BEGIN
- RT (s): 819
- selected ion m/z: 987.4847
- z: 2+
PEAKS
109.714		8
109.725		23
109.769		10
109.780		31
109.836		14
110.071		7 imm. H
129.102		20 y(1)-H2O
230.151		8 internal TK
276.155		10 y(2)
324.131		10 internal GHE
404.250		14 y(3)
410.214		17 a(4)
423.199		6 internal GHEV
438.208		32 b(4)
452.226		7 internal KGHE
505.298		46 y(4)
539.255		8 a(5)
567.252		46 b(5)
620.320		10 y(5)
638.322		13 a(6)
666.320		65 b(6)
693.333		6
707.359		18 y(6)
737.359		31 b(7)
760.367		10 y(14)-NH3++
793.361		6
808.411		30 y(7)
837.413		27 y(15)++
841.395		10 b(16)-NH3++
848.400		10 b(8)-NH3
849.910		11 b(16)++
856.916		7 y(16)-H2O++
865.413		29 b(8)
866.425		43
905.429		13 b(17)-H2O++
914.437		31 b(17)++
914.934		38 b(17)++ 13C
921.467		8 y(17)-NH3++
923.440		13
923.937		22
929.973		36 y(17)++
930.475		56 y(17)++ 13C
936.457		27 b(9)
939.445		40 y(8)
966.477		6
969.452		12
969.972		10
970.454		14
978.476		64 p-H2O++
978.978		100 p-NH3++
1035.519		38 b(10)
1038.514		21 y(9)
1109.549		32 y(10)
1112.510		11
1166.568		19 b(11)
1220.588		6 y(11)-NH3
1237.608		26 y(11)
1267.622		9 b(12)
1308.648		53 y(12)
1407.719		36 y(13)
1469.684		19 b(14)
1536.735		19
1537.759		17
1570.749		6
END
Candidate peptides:
1. DKGHEVAQAVMTSDTKEK (confidence 99%)
Molecular formula: C81H136N24O31S
Calculated monoisotopic mass: 1972.9524 Da
Precursor mass error: +1.2 ppm
Explained intensity: 81%
Bonds covered: 16 of 17
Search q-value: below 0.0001
Source protein: Arginine biosynthesis bifunctional protein ArgJ (argJ, B2UKZ7)
Species: Akkermansia muciniphila

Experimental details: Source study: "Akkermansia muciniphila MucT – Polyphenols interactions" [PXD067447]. In terms of species, the sample is from Akkermansia muciniphila ATCC BAA-835. Recorded for this sample: strain: MucT (ATCC BAA-835); material: cells; medium: basal medium; treatment: vehicle control; time: 21 h. Protease for the digest: trypsin. Acquisition: HCD on Orbitrap Exploris 480.